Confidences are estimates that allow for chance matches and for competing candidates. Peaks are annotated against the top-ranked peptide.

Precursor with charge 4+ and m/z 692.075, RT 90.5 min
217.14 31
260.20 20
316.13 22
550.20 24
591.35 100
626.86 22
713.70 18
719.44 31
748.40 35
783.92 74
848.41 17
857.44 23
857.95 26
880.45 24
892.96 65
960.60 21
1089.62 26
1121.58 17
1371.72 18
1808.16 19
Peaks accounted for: 260.20 (y2 +IK), 591.35 (y5 +PSF), 719.44 (y6 +K), 960.60 (y8 +QL), 1089.62 (y9 +E), 626.86 (y10²⁺ +Y), 748.40 (y12²⁺ +DQ), 783.92 (y13²⁺ +A), 857.44 (y14²⁺ +F), 892.96 (y15²⁺ +A), 550.20 (b4), 316.13 (WE internal)
What it could be:
#1 SM(+15.99)WEGASSEAFADQYEQLKPSFIK [90%]
Elemental formula: C124H181N29O41S
Monoisotopic mass: 2764.2690 Da
Explained intensity: 73%
Stretches of unproven order: S1-E4, G5-E9, D13-Q14, Q17-L18, P20-F22, I23-K24

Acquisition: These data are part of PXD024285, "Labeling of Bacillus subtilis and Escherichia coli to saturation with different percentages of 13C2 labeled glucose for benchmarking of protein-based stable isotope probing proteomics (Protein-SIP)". The study covers Escherichia coli and Bacillus subtilis subsp. subtilis 6051-HGW. Sample details: strain: ATCC 6051; material: cells; medium: Bacillus minimal medium with glucose; treatment: glucose-2-13C labeling; dose: 0% 13C2 glucose (natural abundance). Protein digestion was performed with trypsin. Mass spectrometer: Q Exactive Plus. Fragmentation method: HCD.